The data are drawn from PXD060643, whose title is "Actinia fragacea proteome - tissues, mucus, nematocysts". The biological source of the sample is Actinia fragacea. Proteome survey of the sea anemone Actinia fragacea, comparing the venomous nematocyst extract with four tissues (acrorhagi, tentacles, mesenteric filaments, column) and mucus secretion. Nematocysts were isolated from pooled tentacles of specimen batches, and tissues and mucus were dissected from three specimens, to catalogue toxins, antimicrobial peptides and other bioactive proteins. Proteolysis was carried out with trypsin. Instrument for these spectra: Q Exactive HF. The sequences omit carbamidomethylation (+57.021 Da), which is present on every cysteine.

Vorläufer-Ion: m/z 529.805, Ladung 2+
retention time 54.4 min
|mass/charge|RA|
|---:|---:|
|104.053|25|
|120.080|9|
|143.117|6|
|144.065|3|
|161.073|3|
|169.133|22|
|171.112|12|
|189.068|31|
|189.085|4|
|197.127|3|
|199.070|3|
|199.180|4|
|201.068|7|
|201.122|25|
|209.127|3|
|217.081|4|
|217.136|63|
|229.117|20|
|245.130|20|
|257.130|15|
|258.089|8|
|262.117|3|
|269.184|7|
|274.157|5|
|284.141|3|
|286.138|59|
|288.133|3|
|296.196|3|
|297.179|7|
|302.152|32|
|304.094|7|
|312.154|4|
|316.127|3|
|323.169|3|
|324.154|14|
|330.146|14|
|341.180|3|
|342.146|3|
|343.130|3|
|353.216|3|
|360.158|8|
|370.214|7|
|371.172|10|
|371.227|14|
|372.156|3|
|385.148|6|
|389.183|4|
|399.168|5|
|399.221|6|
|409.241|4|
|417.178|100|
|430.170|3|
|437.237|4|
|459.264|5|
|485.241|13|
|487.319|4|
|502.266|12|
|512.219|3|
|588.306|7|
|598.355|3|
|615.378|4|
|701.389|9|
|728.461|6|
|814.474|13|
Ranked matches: {"MILLELGNR": 0.99}
Formula: C46H83N13O13S
Theoretical neutral mass: 1057.5954 Da
Matched intensity: 20%
Cleavages seen: 4 of 8
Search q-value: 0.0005
Protein: Arp2/3 complex 34 kDa subunit (LOC116308718, A0A6P8J5R1)
Position in protein: 1-9
Order not fixed by the main ion series: M1-I2, L6-R9
Interpreted peaks: 459.264 = y4, 588.306 = y5, 701.389 = y6, 814.474 = y7, 245.130 = b2, 217.136 = a2, 104.053 = immonium M